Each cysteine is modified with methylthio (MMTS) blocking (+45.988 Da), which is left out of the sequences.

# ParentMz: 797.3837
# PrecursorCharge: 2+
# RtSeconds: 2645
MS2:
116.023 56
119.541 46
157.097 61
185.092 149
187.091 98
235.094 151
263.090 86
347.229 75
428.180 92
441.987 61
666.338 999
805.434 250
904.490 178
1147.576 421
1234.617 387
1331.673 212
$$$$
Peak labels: 347.229: y3 +SLK | 805.434: y7 | 904.490: y8 +V | 1147.576: y11 +GGE | 1234.617: y12 +S | 1331.673: y13 +P | 666.338: y13 2+ | 263.090: b2 +LC | 235.094: a2 | 157.097: int. PS-CO | 185.092: int. PS | 428.180: int. PSGGE
Proposed peptide: LCPSGGEVSEELSLK
How sure: highly likely
Modified residues: only the fixed ones
Elemental formula: C66H112N16O25S2
Theoretical neutral mass: 1592.7426 Da
Backbone bonds with an ion: 6 of 14
Specificity: one end was not made by the enzyme
Order not fixed by the main ion series: L1-C2, G5-E7, S9-L12, S13-K15

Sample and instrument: The sample comes from Homo sapiens. Recorded for this sample: material: amniotic fluid. Proteins were cut into peptides with trypsin. These spectra were measured on Orbitrap Exploris 480.